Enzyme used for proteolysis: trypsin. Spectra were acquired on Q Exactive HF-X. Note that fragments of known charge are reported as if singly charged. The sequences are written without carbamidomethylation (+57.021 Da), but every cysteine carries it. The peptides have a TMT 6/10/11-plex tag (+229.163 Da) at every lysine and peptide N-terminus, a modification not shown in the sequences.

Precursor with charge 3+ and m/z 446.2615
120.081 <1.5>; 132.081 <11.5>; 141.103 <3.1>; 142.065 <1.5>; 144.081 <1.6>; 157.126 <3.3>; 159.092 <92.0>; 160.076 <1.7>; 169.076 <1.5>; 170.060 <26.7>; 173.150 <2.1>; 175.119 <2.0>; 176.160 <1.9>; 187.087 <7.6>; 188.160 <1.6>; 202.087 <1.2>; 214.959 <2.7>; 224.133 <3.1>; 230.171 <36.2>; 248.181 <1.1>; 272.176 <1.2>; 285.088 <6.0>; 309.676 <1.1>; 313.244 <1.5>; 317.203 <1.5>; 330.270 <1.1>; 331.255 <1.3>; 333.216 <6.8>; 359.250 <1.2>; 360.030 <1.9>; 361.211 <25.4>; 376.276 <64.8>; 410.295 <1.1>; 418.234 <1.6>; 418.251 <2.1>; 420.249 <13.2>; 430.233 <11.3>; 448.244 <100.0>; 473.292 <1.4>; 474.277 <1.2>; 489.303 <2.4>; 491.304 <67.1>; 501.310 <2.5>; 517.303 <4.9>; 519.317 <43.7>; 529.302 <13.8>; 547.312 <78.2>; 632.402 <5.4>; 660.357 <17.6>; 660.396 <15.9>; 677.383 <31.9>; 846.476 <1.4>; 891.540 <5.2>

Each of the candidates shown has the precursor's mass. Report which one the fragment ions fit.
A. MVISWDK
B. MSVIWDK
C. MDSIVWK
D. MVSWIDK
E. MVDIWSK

Answer: B, MSVIWDK. Count of matched b and y ions: 6 for A, 8 for B, 2 for C, 5 for D and 2 for E.

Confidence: 99%
Annotation:
159.09 immonium W
230.17 intact tag
333.22 a_1
359.25 y_1-NH3
361.21 b_1
376.28 y_1
420.25 a_2
430.23 b_2-H2O
448.24 b_2
473.29 y_2-H2O
474.28 y_2-NH3
491.30 y_2
519.32 a_3
529.30 b_3-H2O
547.31 b_3
632.40 a_4
660.36 y_3-NH3
660.40 b_4
677.38 y_3
846.48 b_5